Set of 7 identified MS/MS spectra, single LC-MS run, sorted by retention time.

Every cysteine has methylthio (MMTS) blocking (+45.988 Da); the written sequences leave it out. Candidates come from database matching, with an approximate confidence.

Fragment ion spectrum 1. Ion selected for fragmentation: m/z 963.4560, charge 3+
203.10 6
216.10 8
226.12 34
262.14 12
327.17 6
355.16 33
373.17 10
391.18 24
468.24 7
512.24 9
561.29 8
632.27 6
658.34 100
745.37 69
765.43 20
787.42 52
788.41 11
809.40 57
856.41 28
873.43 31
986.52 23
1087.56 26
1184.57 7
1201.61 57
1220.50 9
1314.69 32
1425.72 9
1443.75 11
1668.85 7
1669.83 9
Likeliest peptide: TTSNANSSGTANNPQEINTIQSPGIEDK (confidence 0.90)
Peak identities:
203.10 6 b2
216.10 8 int NT
226.12 34 int PQ
262.14 12 y2
327.17 6 ?
355.16 33 int PQE
373.17 10 y3-H2O
391.18 24 y3
468.24 7 int PQEI
512.24 9 int PGIED
561.29 8 y5
632.27 6 ?
658.34 100 y6
745.37 69 y7
765.43 20 ?
787.42 52 ?
788.41 11 ?
809.40 57 ?
856.41 28 y8-NH3
873.43 31 y8
986.52 23 y9
1087.56 26 y10
1184.57 7 y11-NH3
1201.61 57 y11
1220.50 9 b13
1314.69 32 y12
1425.72 9 y13-H2O
1443.75 11 y13
1668.85 7 y15
1669.83 9 ?

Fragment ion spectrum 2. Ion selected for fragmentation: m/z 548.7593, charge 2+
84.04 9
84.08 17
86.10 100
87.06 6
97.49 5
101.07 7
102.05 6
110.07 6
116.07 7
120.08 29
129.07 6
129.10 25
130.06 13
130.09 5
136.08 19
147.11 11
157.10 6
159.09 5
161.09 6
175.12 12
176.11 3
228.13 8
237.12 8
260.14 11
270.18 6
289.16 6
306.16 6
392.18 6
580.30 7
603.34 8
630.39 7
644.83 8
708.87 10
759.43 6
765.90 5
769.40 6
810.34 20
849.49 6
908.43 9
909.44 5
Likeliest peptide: STCETQILR (confidence 0.99)
Peak identities:
84.04 9 immonium E-H2O
84.08 17 ?
86.10 100 immonium L/I
87.06 6 ?
97.49 5 ?
101.07 7 immonium Q
102.05 6 immonium E
110.07 6 ?
116.07 7 ?
120.08 29 ?
129.07 6 ?
129.10 25 ?
130.06 13 ?
130.09 5 ?
136.08 19 ?
147.11 11 ?
157.10 6 ?
159.09 5 ?
161.09 6 a2
175.12 12 y1
176.11 3 ?
228.13 8 ?
237.12 8 ?
260.14 11 ?
270.18 6 ?
289.16 6 ?
306.16 6 ?
392.18 6 ?
580.30 7 ?
603.34 8 ?
630.39 7 y5
644.83 8 ?
708.87 10 ?
759.43 6 y6
765.90 5 ?
769.40 6 ?
810.34 20 ?
849.49 6 ?
908.43 9 y7
909.44 5 ?

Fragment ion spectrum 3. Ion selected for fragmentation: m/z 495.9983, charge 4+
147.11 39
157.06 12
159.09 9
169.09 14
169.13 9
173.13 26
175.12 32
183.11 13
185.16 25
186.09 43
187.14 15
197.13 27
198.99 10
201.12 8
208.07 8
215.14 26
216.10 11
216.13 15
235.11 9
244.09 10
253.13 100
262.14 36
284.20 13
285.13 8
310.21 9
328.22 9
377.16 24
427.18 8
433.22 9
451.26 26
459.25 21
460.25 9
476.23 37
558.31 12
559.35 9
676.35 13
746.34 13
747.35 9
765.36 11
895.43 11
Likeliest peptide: SKPFIDHVM[Oxidation]SFSIVDDK (confidence 0.90)
Peak identities:
147.11 39 y1
157.06 12 ?
159.09 9 ?
169.09 14 ?
169.13 9 ?
173.13 26 ?
175.12 32 ?
183.11 13 ?
185.16 25 ?
186.09 43 ?
187.14 15 ?
197.13 27 ?
198.99 10 ?
201.12 8 ?
208.07 8 ?
215.14 26 ?
216.10 11 ?
216.13 15 b2
235.11 9 ?
244.09 10 ?
253.13 100 ?
262.14 36 y2
284.20 13 ?
285.13 8 ?
310.21 9 ?
328.22 9 ?
377.16 24 y3
427.18 8 ?
433.22 9 ?
451.26 26 ?
459.25 21 ?
460.25 9 b4
476.23 37 y4
558.31 12 ?
559.35 9 ?
676.35 13 y6
746.34 13 ?
747.35 9 ?
765.36 11 ?
895.43 11 ?

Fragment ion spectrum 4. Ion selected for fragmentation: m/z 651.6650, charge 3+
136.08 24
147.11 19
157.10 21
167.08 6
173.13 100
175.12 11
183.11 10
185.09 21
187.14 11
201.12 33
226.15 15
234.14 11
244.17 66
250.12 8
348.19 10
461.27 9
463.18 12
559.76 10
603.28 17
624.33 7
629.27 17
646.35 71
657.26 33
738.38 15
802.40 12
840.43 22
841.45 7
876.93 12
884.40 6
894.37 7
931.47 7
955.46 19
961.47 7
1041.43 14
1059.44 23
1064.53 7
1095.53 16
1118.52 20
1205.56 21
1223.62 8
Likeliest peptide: TVEEASLKDEINYLNSK (confidence 0.99)
Peak identities:
136.08 24 immonium Y
147.11 19 y1
157.10 21 ?
167.08 6 ?
173.13 100 a2
175.12 11 ?
183.11 10 b2-H2O
185.09 21 ?
187.14 11 ?
201.12 33 b2
226.15 15 ?
234.14 11 y2
244.17 66 ?
250.12 8 ?
348.19 10 y3
461.27 9 y4
463.18 12 ?
559.76 10 ?
603.28 17 ?
624.33 7 y5
629.27 17 ?
646.35 71 ?
657.26 33 ?
738.38 15 y6
802.40 12 ?
840.43 22 b8-H2O
841.45 7 ?
876.93 12 y15²⁺
884.40 6 ?
894.37 7 ?
931.47 7 ?
955.46 19 b9-H2O
961.47 7 ?
1041.43 14 ?
1059.44 23 ?
1064.53 7 ?
1095.53 16 y9
1118.52 20 ?
1205.56 21 ?
1223.62 8 y10

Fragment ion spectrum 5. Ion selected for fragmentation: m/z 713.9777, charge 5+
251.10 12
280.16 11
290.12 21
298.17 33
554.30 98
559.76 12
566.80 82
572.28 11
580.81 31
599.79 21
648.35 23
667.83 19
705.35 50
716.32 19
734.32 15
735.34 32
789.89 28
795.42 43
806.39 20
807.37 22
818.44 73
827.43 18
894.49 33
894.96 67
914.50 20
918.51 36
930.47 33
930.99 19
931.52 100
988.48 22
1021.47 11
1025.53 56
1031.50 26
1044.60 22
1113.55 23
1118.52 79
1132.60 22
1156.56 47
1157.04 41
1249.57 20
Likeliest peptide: IIYKGENLLPLSYSDAPIMISDHRPVYAAYR (confidence 0.90)
Peak identities:
251.10 12 ?
280.16 11 int PLS-H2O
290.12 21 ?
298.17 33 int PLS
554.30 98 ?
559.76 12 ?
566.80 82 y9²⁺
572.28 11 ?
580.81 31 ?
599.79 21 ?
648.35 23 ?
667.83 19 y11²⁺
705.35 50 ?
716.32 19 ?
734.32 15 ?
735.34 32 ?
789.89 28 y13²⁺
795.42 43 ?
806.39 20 ?
807.37 22 ?
818.44 73 b7
827.43 18 ?
894.49 33 ?
894.96 67 y15²⁺
914.50 20 b8-NH3
918.51 36 ?
930.47 33 y16²⁺
930.99 19 ?
931.52 100 b8
988.48 22 ?
1021.47 11 ?
1025.53 56 ?
1031.50 26 y18²⁺
1044.60 22 b9
1113.55 23 ?
1118.52 79 ?
1132.60 22 y9
1156.56 47 y20²⁺
1157.04 41 ?
1249.57 20 ?

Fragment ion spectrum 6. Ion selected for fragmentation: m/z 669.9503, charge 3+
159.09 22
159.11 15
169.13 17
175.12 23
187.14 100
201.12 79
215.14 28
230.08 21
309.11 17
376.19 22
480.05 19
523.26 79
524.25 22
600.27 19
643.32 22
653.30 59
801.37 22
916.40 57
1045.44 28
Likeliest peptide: GSAGGSPMGGGFEDMFFNSR (confidence 0.90)
Peak identities:
159.09 22 ?
159.11 15 ?
169.13 17 ?
175.12 23 y1
187.14 100 ?
201.12 79 ?
215.14 28 ?
230.08 21 ?
309.11 17 ?
376.19 22 y3
480.05 19 ?
523.26 79 y4
524.25 22 ?
600.27 19 ?
643.32 22 ?
653.30 59 y5-NH3
801.37 22 y6
916.40 57 y7
1045.44 28 y8

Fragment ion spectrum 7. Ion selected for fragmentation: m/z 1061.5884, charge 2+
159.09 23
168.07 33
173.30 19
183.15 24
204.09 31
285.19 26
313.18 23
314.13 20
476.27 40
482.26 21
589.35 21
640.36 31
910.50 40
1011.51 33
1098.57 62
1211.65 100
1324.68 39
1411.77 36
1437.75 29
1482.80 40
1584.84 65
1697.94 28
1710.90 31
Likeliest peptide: AAGLVDIATVLSTSAYLIESK (confidence 0.90)
Peak identities:
159.09 23 ?
168.07 33 ?
173.30 19 ?
183.15 24 ?
204.09 31 ?
285.19 26 a4
313.18 23 b4
314.13 20 ?
476.27 40 y4
482.26 21 ?
589.35 21 y5
640.36 31 b7
910.50 40 y8
1011.51 33 ?
1098.57 62 y10
1211.65 100 y11
1324.68 39 ?
1411.77 36 y13
1437.75 29 ?
1482.80 40 y14
1584.84 65 ?
1697.94 28 ?
1710.90 31 y16

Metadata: Species of origin: Saccharomyces cerevisiae. Sample conditions: material: whole cell lysate, affinity pulldown eluate; medium: YPD; time: mid-exponential phase. Proteins were digested with trypsin. The spectra were recorded on Q Exactive.